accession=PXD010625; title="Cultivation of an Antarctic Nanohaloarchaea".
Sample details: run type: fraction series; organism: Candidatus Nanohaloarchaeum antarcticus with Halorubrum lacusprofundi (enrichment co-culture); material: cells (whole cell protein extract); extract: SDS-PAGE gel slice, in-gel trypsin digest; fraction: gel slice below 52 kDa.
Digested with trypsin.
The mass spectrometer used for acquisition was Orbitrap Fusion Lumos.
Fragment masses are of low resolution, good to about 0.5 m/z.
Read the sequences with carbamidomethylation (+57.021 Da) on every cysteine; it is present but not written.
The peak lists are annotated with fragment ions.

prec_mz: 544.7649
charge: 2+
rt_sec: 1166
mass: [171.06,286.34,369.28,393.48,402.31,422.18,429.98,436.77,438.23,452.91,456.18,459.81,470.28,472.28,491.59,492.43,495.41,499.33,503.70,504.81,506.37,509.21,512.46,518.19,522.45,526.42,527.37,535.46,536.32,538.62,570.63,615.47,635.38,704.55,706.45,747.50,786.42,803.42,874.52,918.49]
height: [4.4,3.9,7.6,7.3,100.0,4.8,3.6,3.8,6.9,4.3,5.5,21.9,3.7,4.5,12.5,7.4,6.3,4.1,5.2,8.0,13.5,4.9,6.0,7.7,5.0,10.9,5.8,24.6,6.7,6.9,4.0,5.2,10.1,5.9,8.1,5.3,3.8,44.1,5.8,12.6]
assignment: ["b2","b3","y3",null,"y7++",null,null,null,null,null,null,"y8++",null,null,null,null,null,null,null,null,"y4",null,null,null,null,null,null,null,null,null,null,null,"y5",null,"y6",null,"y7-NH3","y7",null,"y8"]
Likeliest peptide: GLDPAEHHGR
Posterior probability: 99%
Modified residues: none | Calculated monoisotopic mass: 1087.5159 Da | Share of listed intensity explained: 54% | Bonds covered: 6 of 9 | Observed mass: 1087.515 Da